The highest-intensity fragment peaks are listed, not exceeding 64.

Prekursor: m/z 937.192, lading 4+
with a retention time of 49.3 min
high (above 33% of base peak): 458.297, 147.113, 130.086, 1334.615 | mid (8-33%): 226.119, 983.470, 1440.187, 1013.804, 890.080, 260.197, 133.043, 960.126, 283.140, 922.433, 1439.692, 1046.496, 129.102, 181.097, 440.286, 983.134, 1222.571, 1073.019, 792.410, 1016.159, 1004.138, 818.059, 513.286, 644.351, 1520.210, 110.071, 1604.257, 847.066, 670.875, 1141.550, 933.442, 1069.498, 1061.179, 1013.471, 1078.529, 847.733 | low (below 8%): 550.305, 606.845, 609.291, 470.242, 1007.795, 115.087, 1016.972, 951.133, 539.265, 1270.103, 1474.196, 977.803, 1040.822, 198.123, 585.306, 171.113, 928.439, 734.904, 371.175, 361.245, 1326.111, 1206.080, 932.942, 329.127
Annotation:
147.113	y1 +K
260.197	y2 +L
361.245	y3 +T
458.297	y4 +P
609.291	y5 +C(+47.98)
1078.529	y9
922.433	y15²⁺
226.119	b2 +PQ
283.140	b3 +G
792.410	b7
550.305	b10²⁺ +PPL
606.845	b11²⁺ +L
670.875	b12²⁺ +Q
734.904	b13²⁺ +Q
1073.019	b18²⁺
1141.550	b19²⁺ +H
1270.103	b21²⁺ +QE
847.066	b21³⁺
1334.615	b22²⁺ +E
890.080	b22³⁺
1439.692	b24²⁺ +PL
960.126	b24³⁺
1013.471	b25³⁺ +C(+57.02)
1046.496	b26³⁺ +V
129.102	y1-H2O
130.086	y1-NH3
440.286	y4-H2O
1326.111	b22-NH3²⁺
198.123	a2
932.942	precursor-NH3⁴⁺
371.175	PLC(+57.02) internal
470.242	PLC(+57.02)V internal
110.071	immonium H
133.043	immonium C(cam)
1013.804	b25³⁺ 13C
1440.187	b24²⁺ 13C
Assignment: PQGPQQRPPLLQQC(+57.02)C(+57.02)NELHQEEPLC(+57.02)VC(+47.98)PTLK
ID confidence: 0.90
Alternatives: none close
Calculated monoisotopic mass: 3744.7481 Da

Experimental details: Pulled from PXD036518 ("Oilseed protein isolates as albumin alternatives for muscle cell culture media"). The proteins underwent trypsin digestion. Acquisition: HCD on Orbitrap Exploris 480.